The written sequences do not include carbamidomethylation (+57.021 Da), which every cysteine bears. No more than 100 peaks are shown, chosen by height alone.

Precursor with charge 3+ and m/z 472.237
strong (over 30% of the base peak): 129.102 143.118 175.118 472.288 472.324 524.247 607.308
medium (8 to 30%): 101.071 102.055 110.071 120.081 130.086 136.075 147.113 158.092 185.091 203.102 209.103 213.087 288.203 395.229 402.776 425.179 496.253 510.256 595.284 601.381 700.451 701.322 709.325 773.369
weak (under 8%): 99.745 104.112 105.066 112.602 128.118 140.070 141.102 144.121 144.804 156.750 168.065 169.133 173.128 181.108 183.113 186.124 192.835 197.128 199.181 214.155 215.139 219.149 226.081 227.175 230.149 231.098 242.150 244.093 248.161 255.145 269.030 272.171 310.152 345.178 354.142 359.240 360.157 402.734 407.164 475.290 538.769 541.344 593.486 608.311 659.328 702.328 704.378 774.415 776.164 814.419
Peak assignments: y1 +K at 147.113, y2 +T at 248.161, y3 +F at 395.229, y4 +D at 510.256, y5 +P at 607.308, b2 +AH at 209.103, b3 +T at 310.152, b4 +D at 425.179, b5 +V at 524.247, b6 +A at 595.284, b7 +N at 709.325, y1-H2O at 129.102, y1-NH3 at 130.086, y2-H2O at 230.149, y6-NH3++ at 345.178, b4-H2O at 407.164, a2 at 181.108, a5 at 496.253, internal HTD at 354.142, internal PDF at 360.157, imm(H) at 110.071, imm(F) at 120.081, y5 isotope at 608.311
Potential peptides:
1. AHTDVANVPDFTK: 99%
PTMs: none | Formula: C62H95N17O21 | Backbone bonds with an ion: 11 of 12 | Source protein: Cytochrome b-c1 complex subunit Rieske, mitochondrial (G4VNI0) | Protein's organism: Schistosoma mansoni | Specificity: one end was not made by the enzyme | Order not shown by the fragments: A1-H2

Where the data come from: Biological source: Schistosoma mansoni. Sample conditions: material: esophageal fragment of adult worm; time: adult, 45 days after mouse infection. Peptides were produced with trypsin as the protease. The instrument in this experiment was Q Exactive HF.